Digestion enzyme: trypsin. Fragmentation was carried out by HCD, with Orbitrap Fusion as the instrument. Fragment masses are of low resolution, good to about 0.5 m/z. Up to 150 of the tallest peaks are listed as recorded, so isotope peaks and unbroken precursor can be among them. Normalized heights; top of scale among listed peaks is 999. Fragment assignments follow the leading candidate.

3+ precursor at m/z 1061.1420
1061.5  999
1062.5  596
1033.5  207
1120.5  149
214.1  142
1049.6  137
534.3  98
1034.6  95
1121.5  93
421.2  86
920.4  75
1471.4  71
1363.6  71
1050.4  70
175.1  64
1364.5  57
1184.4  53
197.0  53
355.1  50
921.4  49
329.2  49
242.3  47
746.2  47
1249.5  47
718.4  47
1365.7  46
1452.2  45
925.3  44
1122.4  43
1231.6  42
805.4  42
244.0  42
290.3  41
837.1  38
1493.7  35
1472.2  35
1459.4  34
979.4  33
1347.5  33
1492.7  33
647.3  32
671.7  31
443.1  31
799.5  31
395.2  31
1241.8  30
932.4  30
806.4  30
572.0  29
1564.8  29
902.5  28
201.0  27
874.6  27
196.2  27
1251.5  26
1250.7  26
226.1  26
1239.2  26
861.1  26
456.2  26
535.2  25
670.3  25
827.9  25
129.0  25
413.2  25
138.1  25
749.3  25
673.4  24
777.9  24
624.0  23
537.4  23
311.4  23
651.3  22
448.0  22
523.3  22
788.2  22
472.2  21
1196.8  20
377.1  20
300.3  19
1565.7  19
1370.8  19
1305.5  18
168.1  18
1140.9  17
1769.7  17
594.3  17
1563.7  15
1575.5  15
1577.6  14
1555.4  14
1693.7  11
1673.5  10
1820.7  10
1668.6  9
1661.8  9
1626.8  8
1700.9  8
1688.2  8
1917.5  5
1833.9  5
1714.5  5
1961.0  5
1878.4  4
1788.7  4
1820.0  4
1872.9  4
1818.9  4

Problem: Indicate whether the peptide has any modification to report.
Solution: No modifications to list.

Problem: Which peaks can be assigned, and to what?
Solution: 175.1: y1 +R | 421.2: y3 +MD | 534.3: y4 +L | 647.3: y5 +I | 718.4: y6 +A | 805.4: y7 +S | 920.4: y8 +D | 1049.6: y9 +E | 1120.5: y10 +A | 1249.5: y11 +E | 1363.6: y12 +N | 1492.7: y13 +E | 1563.7: y14 +A | 242.3: b2 +QL | 329.2: b3 +S | 1818.9: b16 | 902.5: y8-H2O | 1231.6: y11-H2O | 1788.7: y16-H2O | 1239.2: y22-H2O^2 | 413.2: b4-NH3 | 670.3: b6-NH3 | 214.1: a2 | 535.2: y4+i | 921.4: y8+i | 1121.5: y10+i | 1364.5: y12+i | 1493.7: y13+i | 1820.0: b16+i

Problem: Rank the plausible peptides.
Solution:
#1 QLSTEQESKSEQDQAENEAEDSAILMDR: 0.99

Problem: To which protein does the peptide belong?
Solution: Eukaryotic translation initiation factor 3 subunit C (eif3c, Q4QR58), residues 525 to 552; it is shared, with other genes numbering 3.

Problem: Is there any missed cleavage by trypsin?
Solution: 1 missed: after K9.

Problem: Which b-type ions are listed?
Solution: b2, b3 and b16.

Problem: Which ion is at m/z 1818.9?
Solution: Ion: b16. m/z: 1818.9. Corresponds to the first 16 residues (QLSTEQESKSEQDQAE), charge 1+.